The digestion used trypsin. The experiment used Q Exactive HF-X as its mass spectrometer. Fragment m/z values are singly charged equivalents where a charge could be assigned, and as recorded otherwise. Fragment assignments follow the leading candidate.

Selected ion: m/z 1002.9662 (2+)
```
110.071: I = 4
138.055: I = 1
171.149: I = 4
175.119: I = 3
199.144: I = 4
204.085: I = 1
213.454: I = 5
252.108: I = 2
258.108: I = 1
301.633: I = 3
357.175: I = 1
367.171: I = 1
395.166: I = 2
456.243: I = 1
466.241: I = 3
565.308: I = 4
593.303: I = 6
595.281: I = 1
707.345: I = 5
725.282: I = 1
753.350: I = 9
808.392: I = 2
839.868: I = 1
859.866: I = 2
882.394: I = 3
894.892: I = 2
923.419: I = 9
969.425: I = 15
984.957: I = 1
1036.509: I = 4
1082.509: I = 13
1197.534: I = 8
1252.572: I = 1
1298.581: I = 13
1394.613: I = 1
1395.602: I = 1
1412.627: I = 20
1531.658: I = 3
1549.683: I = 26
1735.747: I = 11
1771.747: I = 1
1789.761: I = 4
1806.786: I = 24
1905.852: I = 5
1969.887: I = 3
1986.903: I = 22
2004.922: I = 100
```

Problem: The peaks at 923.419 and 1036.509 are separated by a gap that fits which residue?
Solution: The step is 113.090; leucine or isoleucine (L/I) has residue mass 113.084 and matches it.

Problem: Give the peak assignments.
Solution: y1 (175.119); y3 (466.241); y4 (595.281); y6 (753.350); y7 (882.394); y8 (969.425); y9 (1082.509); y10 (1197.534); y11 (1298.581); y12 (1412.627); y13 (1549.683); y14 2+ (839.868); y15 (1735.747); y16 (1806.786); y17 (1905.852); b2 (199.144); b5 (456.243); b6 (593.303); b7 (707.345); b8 (808.392); b9 (923.419); b10 (1036.509); b12 (1252.572); y12-H2O (1394.613); y12-NH3 (1395.602); y15-NH3 2+ (859.866); y16-NH3 (1789.761); y16-H2O 2+ (894.892); a2 (171.149); a6 (565.308); precursor (2004.922); int HN (252.108); int EQ (258.108); int VAGE (357.175); int AGEH (395.166); imm(H) (110.071)

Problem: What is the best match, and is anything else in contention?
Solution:
#1 VVAGEHNTDISEGTEQYR (firm)

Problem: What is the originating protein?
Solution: Coagulation factor IX (f9.S, A4VCE8), residues 276 to 293; the same sequence is also encoded elsewhere (other genes: 1).

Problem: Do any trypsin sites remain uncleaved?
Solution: No site was missed.